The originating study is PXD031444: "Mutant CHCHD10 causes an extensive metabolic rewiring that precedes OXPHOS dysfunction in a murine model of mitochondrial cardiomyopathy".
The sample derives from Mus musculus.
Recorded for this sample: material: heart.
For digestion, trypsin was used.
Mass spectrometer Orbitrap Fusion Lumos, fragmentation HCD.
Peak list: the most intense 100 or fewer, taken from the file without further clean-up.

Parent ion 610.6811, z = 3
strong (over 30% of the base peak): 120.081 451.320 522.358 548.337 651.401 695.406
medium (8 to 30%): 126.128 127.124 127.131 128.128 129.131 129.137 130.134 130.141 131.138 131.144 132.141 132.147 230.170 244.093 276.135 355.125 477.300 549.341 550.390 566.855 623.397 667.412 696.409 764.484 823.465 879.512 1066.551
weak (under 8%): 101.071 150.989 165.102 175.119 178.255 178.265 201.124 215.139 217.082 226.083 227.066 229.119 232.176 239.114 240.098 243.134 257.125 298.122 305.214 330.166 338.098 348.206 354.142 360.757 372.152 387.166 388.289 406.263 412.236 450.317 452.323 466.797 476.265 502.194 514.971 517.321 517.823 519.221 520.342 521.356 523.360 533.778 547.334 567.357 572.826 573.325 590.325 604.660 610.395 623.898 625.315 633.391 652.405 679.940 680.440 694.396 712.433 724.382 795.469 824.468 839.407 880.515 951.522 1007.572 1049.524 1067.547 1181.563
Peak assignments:
451.320,y1 +K[TMTpro]
522.358,y2 +A
651.401,y3 +E
764.484,y4 +L
879.512,y5 +D
1007.572,y6 +Q
406.263,b1 +[TMTpro]-T
477.300,b2 +A
548.337,b3 +A
695.406,b4 +F
823.465,b5 +Q
951.522,b6 +Q
1066.551,b7 +D
633.391,y3-H2O
1049.524,b7-NH3
520.342,a3
667.412,a4
795.469,a5
201.124,internal DL-CO
215.139,internal LE-CO
229.119,internal DL
243.134,internal LE
244.093,internal QD
257.125,internal QQ
276.135,internal FQ
372.152,internal QQD
519.221,internal FQQD
101.071,imm Q
120.081,imm F
305.214,tag ion
126.128,reporter
127.124,reporter
127.131,reporter
128.128,reporter
129.131,reporter
129.137,reporter
130.134,reporter
130.141,reporter
131.138,reporter
131.144,reporter
132.141,reporter
132.147,reporter
452.323,y1 isotope
523.360,y2 isotope
549.341,b3 isotope
652.405,y3 isotope
696.409,b4 isotope
824.468,b5 isotope
880.515,y5 isotope
1067.547,b7 isotope
Leading candidate: [TMTpro]-TAAFQQDLEAK[TMTpro]
Estimated confidence: 99%
PTMs: a TMTpro tag on the N-terminus and a TMTpro tag on K11 | Molecular formula: C69[13C]14H134N16[15N]4O25 | Error: +1.9 ppm | Bonds covered: 10 of 10 | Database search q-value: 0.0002 | Measured neutral mass: 1829.021 Da